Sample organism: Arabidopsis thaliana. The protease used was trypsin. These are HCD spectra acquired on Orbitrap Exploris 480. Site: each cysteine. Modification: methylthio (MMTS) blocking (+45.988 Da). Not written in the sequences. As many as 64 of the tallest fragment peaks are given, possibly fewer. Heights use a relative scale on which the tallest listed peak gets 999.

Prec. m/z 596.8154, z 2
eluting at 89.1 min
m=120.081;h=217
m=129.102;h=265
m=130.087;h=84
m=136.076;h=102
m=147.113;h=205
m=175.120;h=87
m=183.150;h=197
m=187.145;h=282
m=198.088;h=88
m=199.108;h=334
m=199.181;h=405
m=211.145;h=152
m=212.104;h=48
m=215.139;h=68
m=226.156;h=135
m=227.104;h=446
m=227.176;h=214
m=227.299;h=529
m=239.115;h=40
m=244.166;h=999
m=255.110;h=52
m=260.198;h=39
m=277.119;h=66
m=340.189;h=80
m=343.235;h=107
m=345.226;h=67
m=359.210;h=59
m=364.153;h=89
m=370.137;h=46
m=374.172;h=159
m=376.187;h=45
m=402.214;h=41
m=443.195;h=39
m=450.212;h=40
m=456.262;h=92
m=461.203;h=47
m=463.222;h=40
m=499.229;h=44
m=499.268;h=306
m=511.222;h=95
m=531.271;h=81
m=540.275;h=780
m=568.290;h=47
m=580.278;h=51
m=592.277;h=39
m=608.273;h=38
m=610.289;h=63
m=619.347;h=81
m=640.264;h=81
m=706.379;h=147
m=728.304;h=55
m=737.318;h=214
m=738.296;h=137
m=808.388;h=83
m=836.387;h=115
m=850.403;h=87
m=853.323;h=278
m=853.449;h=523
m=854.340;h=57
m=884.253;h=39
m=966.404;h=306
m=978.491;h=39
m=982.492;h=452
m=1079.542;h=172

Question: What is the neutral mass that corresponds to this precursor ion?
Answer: 1191.616 Da; that is (m/z − 1.00728) times 2.

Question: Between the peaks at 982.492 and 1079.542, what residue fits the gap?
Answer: Peak-to-peak difference 97.050; matches proline (P), residue mass 97.053.

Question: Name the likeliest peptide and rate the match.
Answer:
  LPEFSFEVPK 99%

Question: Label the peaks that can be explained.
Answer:
120.08	imm. F
129.10	y1-H2O+
130.09	y1-NH3+
147.11	y1+
183.15	a2+
199.11	int(PE-CO)
211.15	b2+
226.16	y2-H2O+
227.10	int(PE)
244.17	y2+
277.12	int(EF)
340.19	b3+
343.24	y3+
364.15	int(EFS)
374.17	int(PEF)
376.19	int(FEV)
461.20	int(PEFS)
463.22	int(SFEV)
511.22	int(EFSF)
531.27	y9-H2O++
540.28	y9++
608.27	int(PEFSF)
619.35	y5+
706.38	y6+
737.32	int(PEFSFE)
850.40	b7+
853.45	y7+
982.49	y8+
1079.54	y9+

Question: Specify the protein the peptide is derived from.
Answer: Nucleic acid-binding, OB-fold-like protein (At2g40660, Q93VB0), residues 149 to 158; number of other genes with the same peptide: 4.

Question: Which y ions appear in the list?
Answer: y1, y2, y3, y5, y6, y7, y8 and y9.

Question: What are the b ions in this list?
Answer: b2, b3 and b7.